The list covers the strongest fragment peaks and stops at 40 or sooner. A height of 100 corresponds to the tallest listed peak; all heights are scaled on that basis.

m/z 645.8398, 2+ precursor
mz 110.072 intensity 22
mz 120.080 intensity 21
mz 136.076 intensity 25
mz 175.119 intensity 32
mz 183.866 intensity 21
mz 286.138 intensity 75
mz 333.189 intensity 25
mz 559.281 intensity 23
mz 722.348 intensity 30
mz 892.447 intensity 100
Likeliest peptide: GDLLGIYPEGTR
P(correct): 99%
Alternatives: n/a
Modifications: none
Theoretical neutral mass: 1289.6616 Da
Error: +2.7 ppm
Explained intensity: 83%
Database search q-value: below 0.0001
Measured neutral mass: 1289.665 Da
Annotated peaks: 175.119 = y1, 333.189 = y3, 559.281 = y5, 722.348 = y6, 892.447 = y8, 286.138 = b3, 136.076 = immonium Y

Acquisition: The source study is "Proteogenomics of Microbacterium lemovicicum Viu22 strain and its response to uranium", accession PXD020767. Species of origin: Microbacterium sp. LEw-1055. Proteins separated by SDS-PAGE, bands sliced and digested with trypsin; peptides analysed by nanoLC-MS/MS on a Q Exactive HF with a 180-min gradient. Sample details: strain: Viu22. Digestion of the proteins employed trypsin. The mass spectrometer was Q Exactive HF.